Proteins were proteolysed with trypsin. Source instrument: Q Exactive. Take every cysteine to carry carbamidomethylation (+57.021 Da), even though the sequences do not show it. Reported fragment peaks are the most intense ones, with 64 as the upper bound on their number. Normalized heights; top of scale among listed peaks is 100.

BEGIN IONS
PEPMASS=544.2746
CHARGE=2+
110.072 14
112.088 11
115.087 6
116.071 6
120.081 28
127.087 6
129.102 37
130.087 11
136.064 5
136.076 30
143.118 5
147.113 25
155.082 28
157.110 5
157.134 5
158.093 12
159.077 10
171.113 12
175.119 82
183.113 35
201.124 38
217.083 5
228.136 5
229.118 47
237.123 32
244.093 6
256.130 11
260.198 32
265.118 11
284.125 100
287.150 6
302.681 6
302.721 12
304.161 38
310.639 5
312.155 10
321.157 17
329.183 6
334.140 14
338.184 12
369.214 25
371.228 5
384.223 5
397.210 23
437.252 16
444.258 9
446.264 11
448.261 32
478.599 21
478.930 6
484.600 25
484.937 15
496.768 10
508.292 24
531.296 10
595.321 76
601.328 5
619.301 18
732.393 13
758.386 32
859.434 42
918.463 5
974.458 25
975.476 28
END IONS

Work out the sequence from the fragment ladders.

Precursor: m/z 544.2746; charge: 2+; neutral mass: 1086.535 Da.

y series, reading in from the C-terminus, initial value water plus a proton (19.018):
y1 175.119: +156.101 = R
y2 338.184: +163.065 = Y
y3 437.252: +99.068 = V
y4 508.292: +71.040 = A
y5 595.321: +87.029 = S
y6 758.386: +163.065 = Y
y7 859.434: +101.048 = T
y8 974.458: +115.024 = D
Step from the final y ion to the whole peptide (MH+): 113.08 = L/I

The spectrum matches LDTYSAVYR, whose calculated mass is 1086.535 Da. Caveat: nothing in these steps tells L from I.

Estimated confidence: very high, 99%
Peak assignments: immonium R-NH3 at 112.088 | immonium Y at 136.076 | y1-H2O at 157.110 | y1-NH3 at 158.093 | y1 at 175.119 | a2 at 201.124 | b2 at 229.118 | b3-H2O at 312.155 | y2-NH3 at 321.157 | y2 at 338.184 | y3 at 437.252 | y4 at 508.292 | y5 at 595.321 | y6 at 758.386 | y7 at 859.434 | y8 at 974.458